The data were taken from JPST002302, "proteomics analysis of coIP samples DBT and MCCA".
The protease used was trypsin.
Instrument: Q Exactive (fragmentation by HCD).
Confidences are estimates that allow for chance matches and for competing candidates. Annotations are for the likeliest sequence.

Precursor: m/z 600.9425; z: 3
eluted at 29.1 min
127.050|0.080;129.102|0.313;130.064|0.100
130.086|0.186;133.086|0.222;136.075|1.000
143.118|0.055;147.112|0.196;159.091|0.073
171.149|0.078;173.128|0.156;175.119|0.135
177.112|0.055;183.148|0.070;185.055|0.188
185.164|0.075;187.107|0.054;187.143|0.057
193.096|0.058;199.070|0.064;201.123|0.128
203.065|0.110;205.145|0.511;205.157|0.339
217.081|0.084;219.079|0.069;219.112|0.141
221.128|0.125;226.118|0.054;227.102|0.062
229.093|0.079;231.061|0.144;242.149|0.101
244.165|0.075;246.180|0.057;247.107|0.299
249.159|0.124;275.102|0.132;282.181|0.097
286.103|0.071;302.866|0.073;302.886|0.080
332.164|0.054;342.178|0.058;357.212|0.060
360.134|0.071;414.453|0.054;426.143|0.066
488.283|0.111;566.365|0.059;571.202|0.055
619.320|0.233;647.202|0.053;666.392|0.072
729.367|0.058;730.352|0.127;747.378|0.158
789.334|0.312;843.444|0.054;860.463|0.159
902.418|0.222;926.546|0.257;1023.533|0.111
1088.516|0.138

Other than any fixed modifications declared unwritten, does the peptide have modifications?
Modifications to report: none.

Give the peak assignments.
129.102 -> y1-H2O, 130.086 -> y1-NH3, 136.075 -> imm(Y), 147.112 -> y1, 203.065 -> a2, 231.061 -> b2, 332.164 -> int. SML, 342.178 -> int. NNL, 357.212 -> y3-NH3, 360.134 -> int. MNN, 488.283 -> y4, 619.320 -> y5, 647.202 -> b6-H2O, 730.352 -> y6-NH3, 747.378 -> y6, 843.444 -> y7-NH3, 860.463 -> y7, 1023.533 -> y8

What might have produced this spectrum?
{"DDSESMLYLQMNNLK": 0.99}

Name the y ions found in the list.
y1, y4, y5, y6, y7 and y8.

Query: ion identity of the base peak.
Peak at m/z 136.075, assigned imm(Y): the immonium ion of tyrosine.

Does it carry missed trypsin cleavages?
None.

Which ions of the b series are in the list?
b2.